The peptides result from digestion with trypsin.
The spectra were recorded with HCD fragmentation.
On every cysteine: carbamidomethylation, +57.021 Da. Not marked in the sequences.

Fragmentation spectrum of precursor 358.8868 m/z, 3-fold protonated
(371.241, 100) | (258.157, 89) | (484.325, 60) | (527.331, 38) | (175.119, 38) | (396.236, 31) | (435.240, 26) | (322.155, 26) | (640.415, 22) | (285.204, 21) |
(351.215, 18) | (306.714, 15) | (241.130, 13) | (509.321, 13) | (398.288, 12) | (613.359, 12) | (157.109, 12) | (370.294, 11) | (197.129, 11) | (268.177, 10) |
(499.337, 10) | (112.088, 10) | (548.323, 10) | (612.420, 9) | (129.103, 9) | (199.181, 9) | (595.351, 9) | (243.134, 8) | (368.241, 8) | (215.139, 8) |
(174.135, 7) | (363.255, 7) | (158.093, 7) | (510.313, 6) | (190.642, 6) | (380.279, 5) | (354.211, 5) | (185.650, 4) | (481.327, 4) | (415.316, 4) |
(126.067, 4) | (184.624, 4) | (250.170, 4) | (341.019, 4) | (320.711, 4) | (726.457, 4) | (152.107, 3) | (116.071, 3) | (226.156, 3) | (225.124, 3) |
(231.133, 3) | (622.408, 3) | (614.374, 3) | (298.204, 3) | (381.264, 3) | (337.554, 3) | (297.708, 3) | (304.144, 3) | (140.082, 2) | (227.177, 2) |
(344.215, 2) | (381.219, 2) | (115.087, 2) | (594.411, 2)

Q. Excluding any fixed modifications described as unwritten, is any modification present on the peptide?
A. Yes. Mods: oxidation on M7.

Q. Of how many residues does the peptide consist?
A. Peptide length = 8 residues.

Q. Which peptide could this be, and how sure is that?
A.
#1 RKLELIM[Oxidation]R (99%)

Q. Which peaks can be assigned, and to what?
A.
mz,ion
175.119,y1
322.155,y2
435.240,y3
548.323,y4
285.204,b2
398.288,b3
527.331,b4
640.415,b5
320.711,b5++
157.109,y1-H2O
158.093,y1-NH3
258.157,y2-CH4SO
304.144,y2-H2O
371.241,y3-CH4SO
484.325,y4-CH4SO
726.457,y6-CH4SO
268.177,b2-NH3
380.279,b3-H2O
381.264,b3-NH3
190.642,b3-H2O++
509.321,b4-H2O
622.408,b5-H2O
370.294,a3
499.337,a4
612.420,a5
337.554,precursor-CH4SO+++
112.088,imm R-NH3

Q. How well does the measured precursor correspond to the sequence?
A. The m/z calculates to 358.8866, so the error is +0.6 ppm.

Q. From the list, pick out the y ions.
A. y1, y2, y3 and y4.